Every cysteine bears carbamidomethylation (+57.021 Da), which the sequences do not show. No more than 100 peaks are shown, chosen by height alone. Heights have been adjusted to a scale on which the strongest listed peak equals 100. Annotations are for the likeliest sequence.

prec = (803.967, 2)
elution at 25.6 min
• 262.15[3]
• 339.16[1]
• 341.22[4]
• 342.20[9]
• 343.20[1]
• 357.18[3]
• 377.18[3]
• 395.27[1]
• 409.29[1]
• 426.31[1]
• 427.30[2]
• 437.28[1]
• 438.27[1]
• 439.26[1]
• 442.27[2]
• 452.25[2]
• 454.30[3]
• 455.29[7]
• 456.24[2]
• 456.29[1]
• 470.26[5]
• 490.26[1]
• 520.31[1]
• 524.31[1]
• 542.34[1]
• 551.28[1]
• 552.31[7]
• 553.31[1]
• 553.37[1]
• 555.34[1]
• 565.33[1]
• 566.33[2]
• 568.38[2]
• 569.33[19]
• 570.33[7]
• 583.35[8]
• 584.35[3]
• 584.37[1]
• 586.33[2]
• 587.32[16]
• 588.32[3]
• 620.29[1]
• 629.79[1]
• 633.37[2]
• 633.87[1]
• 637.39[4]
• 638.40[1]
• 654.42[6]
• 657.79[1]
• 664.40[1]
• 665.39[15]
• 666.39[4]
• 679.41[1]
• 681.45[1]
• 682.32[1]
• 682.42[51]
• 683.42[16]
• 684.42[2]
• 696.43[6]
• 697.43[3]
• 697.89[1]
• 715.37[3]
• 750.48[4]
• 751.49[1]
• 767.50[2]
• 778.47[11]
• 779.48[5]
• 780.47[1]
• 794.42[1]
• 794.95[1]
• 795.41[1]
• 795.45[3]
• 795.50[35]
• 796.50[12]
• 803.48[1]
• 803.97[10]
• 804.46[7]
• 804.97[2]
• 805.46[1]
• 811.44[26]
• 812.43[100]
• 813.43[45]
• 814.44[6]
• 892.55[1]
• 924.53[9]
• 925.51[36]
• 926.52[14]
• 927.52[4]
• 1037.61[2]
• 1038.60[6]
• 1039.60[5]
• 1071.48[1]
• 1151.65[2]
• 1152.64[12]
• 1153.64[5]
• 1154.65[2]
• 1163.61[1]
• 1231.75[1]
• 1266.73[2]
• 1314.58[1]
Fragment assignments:
262.15	y2
341.22	LNI internal
342.20	b3
343.20	b3 isotope
357.18	ELN internal
427.30	a4
454.30	LNII internal
455.29	b4
456.29	b4 isotope
470.26	ELNI internal
552.31	b5-NH3
553.31	b5-NH3 isotope
569.33	b5
570.33	b5 isotope
586.33	y5
654.42	a6
664.40	b6-H2O
665.39	b6-NH3
666.39	b6-NH3 isotope
682.42	b6
683.42	b6 isotope
684.42	b6 2nd isotope
767.50	a7
778.47	b7-NH3
779.48	b7-NH3 isotope
780.47	b7-NH3 2nd isotope
794.42	y7-NH3
794.95	p-NH3(2+)
795.45	p-NH3(2+) isotope
795.50	b7
796.50	b7 isotope
811.44	y7
892.55	b8
924.53	y8
1037.61	y9
1151.65	y10
Possible peptides:
#1 LVELNIIPQPLNSR at M+1 - high
Molecular formula: C72H124N20O21 | Explained intensity: 44% | Observed mass: 1605.919 Da (M+1 peak) | Stretches of unproven order: L1-E3, P10-N12, S13-R14

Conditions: Protein digestion was performed with trypsin. For these measurements the instrument was timsTOF Pro.